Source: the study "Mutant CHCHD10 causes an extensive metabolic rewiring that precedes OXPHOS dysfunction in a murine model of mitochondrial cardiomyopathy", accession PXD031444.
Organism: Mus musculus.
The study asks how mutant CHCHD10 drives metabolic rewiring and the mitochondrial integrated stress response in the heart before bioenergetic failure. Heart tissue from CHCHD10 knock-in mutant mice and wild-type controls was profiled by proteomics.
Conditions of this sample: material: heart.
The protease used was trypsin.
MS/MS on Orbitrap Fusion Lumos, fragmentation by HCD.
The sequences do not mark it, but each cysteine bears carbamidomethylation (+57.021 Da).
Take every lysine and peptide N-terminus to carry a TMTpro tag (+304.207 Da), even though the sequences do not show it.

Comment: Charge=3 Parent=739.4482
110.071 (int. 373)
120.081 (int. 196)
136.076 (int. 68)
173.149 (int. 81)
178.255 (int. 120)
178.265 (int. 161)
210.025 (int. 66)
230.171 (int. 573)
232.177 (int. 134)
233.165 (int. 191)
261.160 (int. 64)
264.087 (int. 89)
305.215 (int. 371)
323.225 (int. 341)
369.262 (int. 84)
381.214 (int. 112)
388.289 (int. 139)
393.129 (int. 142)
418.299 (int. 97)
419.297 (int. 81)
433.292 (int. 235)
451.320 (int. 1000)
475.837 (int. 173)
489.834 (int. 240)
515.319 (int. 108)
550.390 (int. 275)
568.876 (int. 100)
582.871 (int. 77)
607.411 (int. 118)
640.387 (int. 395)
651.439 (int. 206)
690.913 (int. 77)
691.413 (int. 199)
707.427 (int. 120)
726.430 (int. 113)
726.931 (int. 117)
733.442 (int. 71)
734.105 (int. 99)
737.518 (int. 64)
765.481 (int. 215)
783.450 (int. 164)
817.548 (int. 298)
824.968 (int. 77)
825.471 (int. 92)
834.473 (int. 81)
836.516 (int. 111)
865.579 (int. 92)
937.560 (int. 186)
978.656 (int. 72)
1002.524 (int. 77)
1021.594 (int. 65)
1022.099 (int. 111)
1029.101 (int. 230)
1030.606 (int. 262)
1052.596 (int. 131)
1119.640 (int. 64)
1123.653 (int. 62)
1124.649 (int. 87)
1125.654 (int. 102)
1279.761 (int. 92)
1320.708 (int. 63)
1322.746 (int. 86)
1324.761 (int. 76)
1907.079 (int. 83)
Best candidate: KQLWDTANTVK (99%)
PTMs: only the fixed ones; Elemental formula: C82[13C]21H169N19[15N]6O27; Theoretical neutral mass: 2215.3146 Da; Matched intensity: 44%; Bonds covered: 10 of 10; Protein match: Glycogen [starch] synthase, muscle (Gys1, Q9Z1E4); Location: 387-397; Precursor neutral mass: 2215.323 Da
Peak assignments: 305.215 -> cleaved tag | 369.262 -> b1(2+) | 433.292 -> b2(2+) | 451.320 -> y1 | 489.834 -> b3(2+) | 550.390 -> y2 | 582.871 -> b4(2+) | 640.387 -> b5(2+) | 651.439 -> y3 | 690.913 -> b6(2+) | 726.430 -> b7(2+) | 726.931 -> b7(2+) iso1 | 733.442 -> prec-18(3+) | 737.518 -> b1 | 765.481 -> y4 | 783.450 -> b8(2+) | 824.968 -> b9-18(2+) | 825.471 -> b9-17(2+) | 836.516 -> y5 | 865.579 -> b2 | 937.560 -> y6 | 978.656 -> b3 | 1052.596 -> y7 | 1279.761 -> b5